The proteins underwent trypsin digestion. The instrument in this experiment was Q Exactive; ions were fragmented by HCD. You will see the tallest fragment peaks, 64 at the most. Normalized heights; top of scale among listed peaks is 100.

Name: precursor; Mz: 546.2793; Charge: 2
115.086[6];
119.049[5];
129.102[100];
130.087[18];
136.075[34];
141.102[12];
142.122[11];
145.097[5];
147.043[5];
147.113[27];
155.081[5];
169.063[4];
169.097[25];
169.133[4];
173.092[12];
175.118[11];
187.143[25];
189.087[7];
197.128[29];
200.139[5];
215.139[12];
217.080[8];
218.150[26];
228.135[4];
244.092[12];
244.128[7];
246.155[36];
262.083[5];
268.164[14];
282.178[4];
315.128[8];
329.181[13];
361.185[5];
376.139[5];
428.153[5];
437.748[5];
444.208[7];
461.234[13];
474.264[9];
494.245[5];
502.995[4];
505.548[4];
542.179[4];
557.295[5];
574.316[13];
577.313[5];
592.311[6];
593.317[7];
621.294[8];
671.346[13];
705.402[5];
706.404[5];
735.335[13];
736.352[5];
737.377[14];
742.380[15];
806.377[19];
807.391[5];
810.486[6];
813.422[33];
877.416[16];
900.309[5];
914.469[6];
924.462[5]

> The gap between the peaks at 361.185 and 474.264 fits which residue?
Measured gap 113.079 versus residue mass 113.084: a match to leucine or isoleucine (L/I).

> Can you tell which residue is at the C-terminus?
Arginine, written R.

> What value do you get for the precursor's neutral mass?
Taking the proton mass 1.00728 off the m/z and then multiplying by 2 gives 1090.544 Da.

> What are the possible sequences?
LTAANM(ox)LDAR
Certainty: 99%

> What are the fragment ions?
[(246.155, "y_2"), (813.422, "y_8-CH4SO"), (197.128, "b_2-H2O"), (187.143, "a_2"), (806.377, "y_7"), (877.416, "y_8"), (742.380, "y_7-CH4SO"), (268.164, "b_3-H2O"), (735.335, "y_6"), (671.346, "y_6-CH4SO"), (215.139, "b_2"), (175.118, "y_1"), (474.264, "y_4"), (621.294, "y_5"), (244.128, "int. TAA"), (914.469, "y_9-CH4SO"), (361.185, "y_3")]